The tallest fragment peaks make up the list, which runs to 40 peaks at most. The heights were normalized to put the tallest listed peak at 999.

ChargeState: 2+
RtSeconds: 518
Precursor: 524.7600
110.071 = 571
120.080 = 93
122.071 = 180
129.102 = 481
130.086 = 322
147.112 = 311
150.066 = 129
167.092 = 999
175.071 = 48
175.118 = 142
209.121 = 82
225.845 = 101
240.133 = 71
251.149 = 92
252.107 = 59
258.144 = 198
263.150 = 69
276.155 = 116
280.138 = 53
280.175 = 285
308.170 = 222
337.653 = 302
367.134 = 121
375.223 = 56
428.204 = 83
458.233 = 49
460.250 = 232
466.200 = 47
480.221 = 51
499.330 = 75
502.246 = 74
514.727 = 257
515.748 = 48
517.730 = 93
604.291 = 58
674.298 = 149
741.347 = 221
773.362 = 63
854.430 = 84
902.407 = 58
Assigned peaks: 147.112 (y1+), 276.155 (y2+), 375.223 (y3+), 604.291 (y5+), 741.347 (y6+), 854.430 (y7+), 308.170 (b2+), 280.138 (b4++), 674.298 (b5+), 337.653 (b5++), 773.362 (b6+), 902.407 (b7+), 129.102 (y1-H2O+), 130.086 (y1-NH3+), 258.144 (y2-H2O+), 167.092 (a1+), 280.175 (a2+), 251.149 (internal LH), 252.107 (internal HN), 367.134 (internal HND), 466.200 (internal HNDV), 480.221 (internal LHND), 110.071 (imm H)
Best hit: H[+57.0215]LHNDVEK (uncertain); else [+57.0215]-HLHNDVEK (outside chance)
Protein: Protein polybromo-1 (PBRM1, Q86U86)
Taxon: Homo sapiens
Precursor neutral mass: 1047.505 Da

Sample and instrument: Source species: Homo sapiens. Sample conditions: strain: Expi293F; material: purified recombinant PBAF complex bound to acetylated nucleosome; treatment: DSS cross-linking with ADP-BeF3. Protease used: trypsin. Precursors were fragmented using HCD; instrument: Q Exactive.